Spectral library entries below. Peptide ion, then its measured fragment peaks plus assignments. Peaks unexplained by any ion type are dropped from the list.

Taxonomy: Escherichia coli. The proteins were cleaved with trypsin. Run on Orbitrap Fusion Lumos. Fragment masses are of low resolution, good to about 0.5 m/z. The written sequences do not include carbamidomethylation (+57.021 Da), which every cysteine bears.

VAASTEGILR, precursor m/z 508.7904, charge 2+
BEGIN PEAKS
• 143.1	100 [a2]
• 157.1	18 [y1-H2O]
• 171.1	65 [b2]
• 175.1	71 [y1]
• 242.1	19 [b3]
• 288.1	17 [y2]
• 384.1	18 [y3-NH3]
• 458.3	34 [y4]
• 559.4	27 [b6]
• 587.2	17 [y5]
• 775.3	48 [y7]
• 846.4	45 [y8]
• 917.4	21 [y9]
END PEAKS
Estimated probability: 0.99

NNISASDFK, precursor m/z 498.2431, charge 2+
BEGIN PEAKS
• 120.1	48 [immonium F]
• 129.0	97 [y1-H2O]
• 147.1	80 [y1]
• 211.1	31 [b2-H2O]
• 212.1	52 [b2-NH3]
• 249.1	26 [y4++]
• 294.2	100 [y2]
• 314.1	35 [a3]
• 325.1	27 [b3-NH3]
• 567.2	56 [y5]
• 654.2	57 [y6]
• 767.6	29 [y7]
• 881.5	31 [y8]
END PEAKS
Estimated probability: 0.99

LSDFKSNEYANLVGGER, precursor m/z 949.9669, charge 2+
BEGIN PEAKS
• 158.1	15 [y1-NH3]
• 175.1	67 [y1]
• 183.2	23 [b2-H2O]
• 201.1	18 [b2]
• 298.1	74 [b3-H2O]
• 316.2	65 [b3]
• 344.2	14 [y3-NH3]
• 401.1	25 [y4-NH3]
• 418.1	49 [y4]
• 435.1	19 [a4]
• 517.4	18 [y5]
• 744.4	16 [y7]
• 815.3	24 [y8]
• 978.5	75 [y9]
• 1107.6	20 [y10]
• 1221.5	38 [y11]
• 1222.6	33 [y11 isotope]
• 1308.5	100 [y12]
• 1309.6	50 [y12 isotope]
END PEAKS
Estimated probability: 0.99